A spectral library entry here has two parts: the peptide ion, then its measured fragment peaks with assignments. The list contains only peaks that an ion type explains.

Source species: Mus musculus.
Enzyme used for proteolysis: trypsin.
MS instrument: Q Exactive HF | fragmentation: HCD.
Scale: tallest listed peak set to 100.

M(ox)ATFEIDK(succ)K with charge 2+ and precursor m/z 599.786
102.055	13	imm. E
120.081	39	imm. F
129.102	73	y1-H2O
130.086	30	y1-NH3
147.113	43	y1
155.082	41	b2-CH4SO
191.085	100	a2
219.080	92	b2
256.129	16	b3-CH4SO
302.118	16	b3-H2O
320.127	16	b3
375.224	81	y2
490.248	32	y3
603.332	24	y4
732.375	23	y5
879.442	25	y6
980.493	23	y7
Reliability: 99%

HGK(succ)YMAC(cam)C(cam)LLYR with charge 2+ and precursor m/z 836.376
110.072	100	imm. H
136.075	10	imm. Y
167.093	6	a2
175.119	15	y1
195.087	43	b2
286.139	8	int. GK(succ)
321.156	3	y2-NH3
338.180	4	y2
405.189	20	b3-H2O
423.199	13	b3
586.261	5	b4
749.317	4	b11++
827.873	5	precursor-NH3++
884.416	5	y6
955.444	9	y7
1086.505	8	y8
1249.544	13	y9
1534.706	7	y11
Reliability: 99%

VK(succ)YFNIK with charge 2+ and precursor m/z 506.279
120.081	22	imm. F
129.102	100	y1-H2O
130.086	58	y1-NH3
136.075	19	imm. Y
147.113	93	y1
260.196	41	y2
310.175	8	b2-H2O
328.186	54	b2
357.214	12	y3-NH3
374.238	42	y3
425.182	61	int. YFN
456.742	8	y6++
491.248	7	b3
521.310	31	y4
653.296	7	int. K(succ)YFN
684.371	86	y5
912.484	27	y6
Reliability: 99%